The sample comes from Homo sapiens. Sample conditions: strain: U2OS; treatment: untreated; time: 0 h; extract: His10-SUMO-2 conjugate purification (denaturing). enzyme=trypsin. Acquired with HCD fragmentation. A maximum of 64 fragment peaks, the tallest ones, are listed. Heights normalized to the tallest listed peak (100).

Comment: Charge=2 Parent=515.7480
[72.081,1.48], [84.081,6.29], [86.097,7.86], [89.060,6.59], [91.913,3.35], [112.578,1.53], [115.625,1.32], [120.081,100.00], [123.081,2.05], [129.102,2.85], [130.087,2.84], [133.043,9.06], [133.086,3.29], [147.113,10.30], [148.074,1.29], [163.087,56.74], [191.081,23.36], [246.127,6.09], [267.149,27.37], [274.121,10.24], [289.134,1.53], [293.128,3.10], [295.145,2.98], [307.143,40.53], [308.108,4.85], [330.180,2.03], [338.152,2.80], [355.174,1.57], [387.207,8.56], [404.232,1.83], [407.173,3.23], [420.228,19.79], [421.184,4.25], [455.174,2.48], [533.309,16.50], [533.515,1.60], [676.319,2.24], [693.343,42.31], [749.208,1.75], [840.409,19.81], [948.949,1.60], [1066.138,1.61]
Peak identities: 147.113 y1, 307.143 y2, 420.228 y3, 533.309 y4, 693.343 y5, 840.409 y6, 191.081 b1, 338.152 b2, 129.102 y1-H2O, 130.087 y1-NH3, 289.134 y2-H2O, 676.319 y5-NH3, 163.087 a1, 246.127 int. C[Carbamidomethyl]L-CO, 274.121 int. C[Carbamidomethyl]L, 308.108 int. FC[Carbamidomethyl], 387.207 int. C[Carbamidomethyl]LL, 84.081 K-NH3 immonium, 86.097 L/I immonium, 120.081 F immonium, 133.043 C(cam) immonium
Leading candidate: [Carbamyl]-FFC[Carbamidomethyl]LLC[Carbamidomethyl]K (very high, 99%)
Monoisotopic mass: 1029.4776 Da
Mass error: +3.7 ppm
Observed mass: 1029.481 Da
Stretches of unproven order: none